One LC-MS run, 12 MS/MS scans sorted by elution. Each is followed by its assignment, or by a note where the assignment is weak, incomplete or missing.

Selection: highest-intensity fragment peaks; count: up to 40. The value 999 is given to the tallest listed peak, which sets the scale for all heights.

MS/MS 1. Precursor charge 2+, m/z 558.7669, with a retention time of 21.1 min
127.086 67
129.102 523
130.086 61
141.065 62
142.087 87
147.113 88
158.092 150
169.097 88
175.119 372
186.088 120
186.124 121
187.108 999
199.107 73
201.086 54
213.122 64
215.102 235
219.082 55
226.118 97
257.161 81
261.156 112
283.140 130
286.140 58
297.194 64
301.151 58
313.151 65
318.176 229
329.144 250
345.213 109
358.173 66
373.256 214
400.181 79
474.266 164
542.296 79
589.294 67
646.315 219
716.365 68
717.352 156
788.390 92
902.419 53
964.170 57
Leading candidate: DVNAAGN(+0.98)GVGNK (confident)
Theoretical neutral mass: 1115.5207 Da
Bond coverage: 9 of 11
Measured neutral mass: 1115.519 Da
Assignments: y1-H2O 129.102, y1-NH3 130.086, y1 147.113, internal-NA-CO 158.092, internal-NA 186.088, a2 187.108, b2 215.102, y2 261.156, a3 301.151, y3 318.176, b3 329.144, b4 400.181, y5 474.266, y6 589.294, y7 646.315, y8 717.352, y9 788.390

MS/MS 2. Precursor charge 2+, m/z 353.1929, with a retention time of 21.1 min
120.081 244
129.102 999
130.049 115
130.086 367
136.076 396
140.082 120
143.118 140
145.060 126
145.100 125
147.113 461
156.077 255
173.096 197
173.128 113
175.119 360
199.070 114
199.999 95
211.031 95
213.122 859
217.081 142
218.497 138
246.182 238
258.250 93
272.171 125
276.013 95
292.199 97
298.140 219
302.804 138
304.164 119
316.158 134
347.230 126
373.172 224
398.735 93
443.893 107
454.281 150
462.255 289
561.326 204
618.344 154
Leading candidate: SGVDTVK (confident)
Theoretical neutral mass: 704.3705 Da
Bond coverage: 6 of 6
Measured neutral mass: 704.371 Da
Assignments: y1-H2O 129.102, y1-NH3 130.086, b2 145.060, y1 147.113, y2 246.182, y3 347.230, internal-GVDT 373.172, y4 462.255, y5 561.326, y6 618.344

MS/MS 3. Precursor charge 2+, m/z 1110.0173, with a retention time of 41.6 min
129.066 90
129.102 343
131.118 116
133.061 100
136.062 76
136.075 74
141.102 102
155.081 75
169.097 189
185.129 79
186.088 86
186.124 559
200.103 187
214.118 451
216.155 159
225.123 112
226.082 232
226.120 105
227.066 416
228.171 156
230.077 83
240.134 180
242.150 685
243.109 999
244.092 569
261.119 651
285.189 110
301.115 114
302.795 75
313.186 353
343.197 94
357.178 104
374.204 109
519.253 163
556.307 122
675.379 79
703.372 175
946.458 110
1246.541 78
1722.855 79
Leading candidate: NVVKDFGADNTGQNDAAGAIQN (probable)
Theoretical neutral mass: 2218.0251 Da
Bond coverage: 8 of 21
Measured neutral mass: 2218.020 Da
Assignments: y1 133.061, a2 186.124, internal-AAG 200.103, b2 214.118, internal-GAI 242.150, y2-H2O 243.109, y2-NH3 244.092, y2 261.119, a3 285.189, internal-ADN 301.115, b3 313.186, internal-VKD 343.197, y3-NH3 357.178, y3 374.204, b5 556.307, a6 675.379, b6 703.372, b9 946.458

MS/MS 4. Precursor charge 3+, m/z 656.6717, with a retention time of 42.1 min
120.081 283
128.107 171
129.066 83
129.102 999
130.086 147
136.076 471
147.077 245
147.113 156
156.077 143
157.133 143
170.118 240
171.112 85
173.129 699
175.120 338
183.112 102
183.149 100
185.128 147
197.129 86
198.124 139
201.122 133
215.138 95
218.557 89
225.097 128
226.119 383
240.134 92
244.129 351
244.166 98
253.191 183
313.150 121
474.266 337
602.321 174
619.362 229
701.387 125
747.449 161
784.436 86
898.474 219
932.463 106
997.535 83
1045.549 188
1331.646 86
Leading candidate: SLPQSVASHVNM(+15.99)VQPTTR (probable)
Theoretical neutral mass: 1966.9895 Da
Bond coverage: 5 of 17
Measured neutral mass: 1966.993 Da
Assignments: a2 173.129, y1 175.120, b2-H2O 183.112, b2 201.122, internal-PQS 313.150, y4 474.266, y5 602.321, y6 701.387, y8-CH4SO 898.474, y17-NH3^2 932.463, y9-CH4SO 997.535

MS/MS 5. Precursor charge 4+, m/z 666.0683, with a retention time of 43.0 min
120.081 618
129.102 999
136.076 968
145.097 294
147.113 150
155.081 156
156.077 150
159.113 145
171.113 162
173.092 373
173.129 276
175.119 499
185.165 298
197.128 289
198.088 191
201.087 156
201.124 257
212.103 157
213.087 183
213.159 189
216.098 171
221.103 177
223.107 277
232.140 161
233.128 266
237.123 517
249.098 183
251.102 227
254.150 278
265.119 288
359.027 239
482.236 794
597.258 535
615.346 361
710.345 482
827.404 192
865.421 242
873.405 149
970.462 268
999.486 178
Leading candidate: ATVTYEGGQTSQRPSQPYIDYGSR (probable)
Theoretical neutral mass: 2660.2467 Da
Bond coverage: 8 of 23
Measured neutral mass: 2660.244 Da
Assignments: Y immonium 136.076, a2 145.097, b2-H2O 155.081, b2 173.092, y1 175.119, b3-H2O 254.150, y4 482.236, y5 597.258, y6 710.345, y14^2 827.404, y7 873.405, y8 970.462

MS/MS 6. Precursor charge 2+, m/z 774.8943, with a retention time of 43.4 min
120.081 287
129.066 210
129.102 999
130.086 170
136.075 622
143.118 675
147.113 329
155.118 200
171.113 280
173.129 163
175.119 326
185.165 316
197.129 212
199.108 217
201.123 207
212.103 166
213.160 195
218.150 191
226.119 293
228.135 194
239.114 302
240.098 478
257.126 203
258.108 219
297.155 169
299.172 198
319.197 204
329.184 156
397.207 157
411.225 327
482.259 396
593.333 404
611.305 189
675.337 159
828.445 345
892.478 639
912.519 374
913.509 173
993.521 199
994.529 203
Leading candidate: GIQQETPALEYTAK (probable)
Theoretical neutral mass: 1547.7831 Da
Bond coverage: 9 of 13
Measured neutral mass: 1547.774 Da
Assignments: y1-H2O 129.102, y1-NH3 130.086, Y immonium 136.075, a2 143.118, y1 147.113, b2 171.113, y2-NH3 201.123, y2 218.150, b3 299.172, y3 319.197, internal-PALE 411.225, y4 482.259, y5 611.305, internal-PALEYT 675.337, y8 892.478, y9 993.521, y9 iso1 994.529

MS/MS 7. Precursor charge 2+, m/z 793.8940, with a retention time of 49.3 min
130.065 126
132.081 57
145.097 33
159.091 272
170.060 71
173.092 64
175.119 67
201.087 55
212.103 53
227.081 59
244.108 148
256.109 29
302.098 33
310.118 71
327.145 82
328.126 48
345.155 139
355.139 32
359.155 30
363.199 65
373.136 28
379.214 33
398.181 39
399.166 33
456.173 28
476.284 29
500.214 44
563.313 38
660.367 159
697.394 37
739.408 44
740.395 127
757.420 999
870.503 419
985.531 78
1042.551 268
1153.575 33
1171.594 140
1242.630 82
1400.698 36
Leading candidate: WGGNEHFQLGTGKR (possible)
Measured neutral mass: 1585.773 Da
Assignments: W immonium 159.091, y1 175.119, b2 244.108, y13 1400.698

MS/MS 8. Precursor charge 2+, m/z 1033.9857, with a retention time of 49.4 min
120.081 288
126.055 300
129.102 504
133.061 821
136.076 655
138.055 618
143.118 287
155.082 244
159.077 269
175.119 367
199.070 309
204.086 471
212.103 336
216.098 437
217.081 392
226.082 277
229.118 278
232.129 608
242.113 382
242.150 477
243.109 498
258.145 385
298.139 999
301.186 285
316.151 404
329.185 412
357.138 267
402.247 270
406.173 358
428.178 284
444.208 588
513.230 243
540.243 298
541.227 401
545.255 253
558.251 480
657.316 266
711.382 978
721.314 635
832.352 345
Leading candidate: DSLQNYQGGVSGAIDTASAVN (probable)
Theoretical neutral mass: 2065.9552 Da
Bond coverage: 6 of 20
Measured neutral mass: 2065.957 Da
Assignments: y1 133.061, Y immonium 136.076, internal-SGA 216.098, y2 232.129, internal-GAI 242.150, internal-QGG 243.109, internal-SAV 258.145, b3-H2O 298.139, b3 316.151, internal-QNY 406.173, b4 444.208, b5-H2O 540.243, b5-NH3 541.227, y6-NH3 545.255, b5 558.251, b6 721.314, b7-NH3 832.352

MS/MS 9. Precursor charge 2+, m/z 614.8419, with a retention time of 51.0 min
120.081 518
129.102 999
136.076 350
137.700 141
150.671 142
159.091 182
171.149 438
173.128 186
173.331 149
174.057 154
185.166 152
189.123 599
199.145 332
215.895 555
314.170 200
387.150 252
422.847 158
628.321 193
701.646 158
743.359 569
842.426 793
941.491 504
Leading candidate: LKDDGVDVVVVA (probable)
Theoretical neutral mass: 1227.6711 Da
Bond coverage: 5 of 11
Measured neutral mass: 1227.669 Da
Assignments: y2 189.123, internal-VDV 314.170, internal-DDGV 387.150, b6 628.321, b7 743.359, b8 842.426, b9 941.491

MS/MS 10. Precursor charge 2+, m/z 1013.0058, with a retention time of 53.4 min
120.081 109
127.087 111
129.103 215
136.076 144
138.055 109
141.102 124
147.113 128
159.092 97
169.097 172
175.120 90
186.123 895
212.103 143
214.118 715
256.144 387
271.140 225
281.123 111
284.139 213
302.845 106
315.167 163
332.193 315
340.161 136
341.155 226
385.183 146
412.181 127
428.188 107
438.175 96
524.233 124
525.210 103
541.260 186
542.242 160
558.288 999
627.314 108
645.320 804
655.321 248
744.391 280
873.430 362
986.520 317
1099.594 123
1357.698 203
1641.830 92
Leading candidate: NVGNPWGSNIIEVSPENAK (confident)
Theoretical neutral mass: 2023.9963 Da
Bond coverage: 12 of 18
Measured neutral mass: 2023.997 Da
Assignments: y1-H2O 129.103, y1 147.113, W immonium 159.092, a2 186.123, internal-NP 212.103, b2 214.118, internal-PW-CO 256.144, b3 271.140, internal-PW 284.139, y3-NH3 315.167, y3 332.193, b4 385.183, internal-PENA 412.181, y5-NH3 541.260, y5 558.288, y6-H2O 627.314, y6 645.320, internal-PWGSNI 655.321, y7 744.391, y8 873.430, y9 986.520, y10 1099.594, y13 1357.698

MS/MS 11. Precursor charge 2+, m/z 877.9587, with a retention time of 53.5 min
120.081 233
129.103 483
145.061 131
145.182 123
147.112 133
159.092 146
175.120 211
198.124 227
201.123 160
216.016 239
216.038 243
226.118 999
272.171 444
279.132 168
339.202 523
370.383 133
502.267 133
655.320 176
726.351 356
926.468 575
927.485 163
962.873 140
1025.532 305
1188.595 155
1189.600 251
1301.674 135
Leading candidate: EVPQLYVSLGGPNEPR (probable)
Theoretical neutral mass: 1753.8999 Da
Bond coverage: 7 of 15
Measured neutral mass: 1753.903 Da
Assignments: y1 175.120, a2 201.123, y2 272.171, internal-PQL 339.202, internal-PQLY 502.267, y7 726.351, y9 926.468, y10 1025.532, y11 1188.595, y12 1301.674

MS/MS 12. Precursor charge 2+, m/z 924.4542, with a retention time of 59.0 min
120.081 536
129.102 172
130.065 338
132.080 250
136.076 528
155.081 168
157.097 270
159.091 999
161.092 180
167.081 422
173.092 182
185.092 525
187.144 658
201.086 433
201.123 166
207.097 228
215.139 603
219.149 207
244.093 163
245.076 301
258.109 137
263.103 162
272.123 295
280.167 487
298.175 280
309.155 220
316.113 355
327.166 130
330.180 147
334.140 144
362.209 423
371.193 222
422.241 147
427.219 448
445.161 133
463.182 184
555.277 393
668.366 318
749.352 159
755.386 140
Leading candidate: AAPSIEQISKAFDEAEAA (possible)
Measured neutral mass: 1846.894 Da
Assignments: F immonium 120.081, y2 161.092, y3-H2O 272.123, b4-H2O 309.155, b4 327.166, b5-H2O 422.241

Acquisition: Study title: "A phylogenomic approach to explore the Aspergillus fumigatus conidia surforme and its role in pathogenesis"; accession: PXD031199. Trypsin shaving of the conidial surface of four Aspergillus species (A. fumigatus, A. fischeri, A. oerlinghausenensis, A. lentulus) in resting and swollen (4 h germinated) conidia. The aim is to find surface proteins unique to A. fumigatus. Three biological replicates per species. Protein cleavage by trypsin. Run on Q Exactive HF.